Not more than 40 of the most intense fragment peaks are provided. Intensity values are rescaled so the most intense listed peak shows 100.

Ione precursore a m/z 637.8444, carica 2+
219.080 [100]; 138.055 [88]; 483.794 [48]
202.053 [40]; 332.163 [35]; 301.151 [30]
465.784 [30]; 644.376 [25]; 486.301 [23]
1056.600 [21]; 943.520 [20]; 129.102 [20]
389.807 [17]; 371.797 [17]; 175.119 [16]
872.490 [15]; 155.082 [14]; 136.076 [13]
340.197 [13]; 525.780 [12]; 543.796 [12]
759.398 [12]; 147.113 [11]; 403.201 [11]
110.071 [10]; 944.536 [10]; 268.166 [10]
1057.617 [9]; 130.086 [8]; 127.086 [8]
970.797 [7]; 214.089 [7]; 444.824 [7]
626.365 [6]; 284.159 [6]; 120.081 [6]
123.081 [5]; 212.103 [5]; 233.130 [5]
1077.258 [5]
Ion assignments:
b2: 219.080
b3: 332.163
y6: 644.376
y4: 486.301
y10: 1056.600
y9: 943.520
y1-18: 129.102
y8: 872.490
b2-64: 155.082
int. PNK: 340.197
y7: 759.398
y1: 147.113
b4: 403.201
b3-64: 268.166
y1-17: 130.086
y6-18: 626.365
Candidate: AM[+15.9949]IALDGTPNKK - 99%
Chemical formula: C54H95N15O18S | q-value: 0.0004 | Protein's organism: Synechococcus elongatus | Measured neutral mass: 1273.674 Da | Order taken from the database: A1-M2, G7-T8, P9-K11

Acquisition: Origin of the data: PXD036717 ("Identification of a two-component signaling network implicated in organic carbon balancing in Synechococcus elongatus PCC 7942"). The sample was obtained from Synechococcus elongatus PCC 7942 = FACHB-805. Protease used: trypsin. Source instrument: Q Exactive. Peaks come from MaxQuant's processed lists, in which most multiply charged fragments are given as 1+.